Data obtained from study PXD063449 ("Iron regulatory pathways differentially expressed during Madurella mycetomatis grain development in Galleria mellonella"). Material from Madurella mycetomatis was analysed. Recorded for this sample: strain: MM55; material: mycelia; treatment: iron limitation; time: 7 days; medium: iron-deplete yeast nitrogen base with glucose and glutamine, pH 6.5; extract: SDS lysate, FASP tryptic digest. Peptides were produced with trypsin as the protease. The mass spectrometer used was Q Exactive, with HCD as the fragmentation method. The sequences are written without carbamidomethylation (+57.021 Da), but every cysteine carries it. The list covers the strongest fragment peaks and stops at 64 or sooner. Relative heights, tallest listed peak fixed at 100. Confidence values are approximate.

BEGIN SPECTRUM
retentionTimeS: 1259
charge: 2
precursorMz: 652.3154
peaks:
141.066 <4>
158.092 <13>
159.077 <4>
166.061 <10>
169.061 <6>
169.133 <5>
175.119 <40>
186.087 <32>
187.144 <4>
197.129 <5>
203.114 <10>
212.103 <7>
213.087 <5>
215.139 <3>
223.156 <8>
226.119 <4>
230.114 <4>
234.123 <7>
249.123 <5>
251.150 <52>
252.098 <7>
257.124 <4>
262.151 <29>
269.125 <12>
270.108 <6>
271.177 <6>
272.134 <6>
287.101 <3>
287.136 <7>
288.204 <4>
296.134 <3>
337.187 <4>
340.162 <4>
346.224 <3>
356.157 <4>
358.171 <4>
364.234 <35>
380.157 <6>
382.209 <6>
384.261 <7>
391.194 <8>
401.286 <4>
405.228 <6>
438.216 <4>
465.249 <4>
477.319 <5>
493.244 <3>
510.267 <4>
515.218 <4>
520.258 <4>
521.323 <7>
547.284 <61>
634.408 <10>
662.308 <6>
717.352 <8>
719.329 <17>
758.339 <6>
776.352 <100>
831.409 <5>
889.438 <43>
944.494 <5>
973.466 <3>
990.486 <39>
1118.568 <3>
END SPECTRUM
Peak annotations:
776.352,y8
547.284,y5
889.438,y9
175.119,y1
990.486,y10
186.087,b3
262.151,y2
719.329,y7
158.092,a3
269.125,GQT-H2O internal
391.194,y3
212.103,QT-H2O internal
287.136,GQT internal
758.339,y8-H2O
662.308,y6
197.129,TL-H2O internal
358.171,AGQT internal
257.124,AGQ internal
187.144,TL-CO internal
230.114,QT internal
510.267,b6-H2O
973.466,y10-NH3
215.139,TL internal
296.134,b4-H2O
287.101,GGDG internal
Suggested sequence: GAGQTLGGDGVESR
Probability: 0.99
Competing matches: none in contention
Modified residues: none | Chemical formula: C51H86N18O22 | Mass error: -0.1 ppm | Intensity explained: 62% | Cleavages seen: 10 of 13 | Protein match: UBX domain-containing protein 1 (MMYC01_208830, A0A175VRE8) | Organism: Madurella mycetomatis | Neutral mass: 1302.616 Da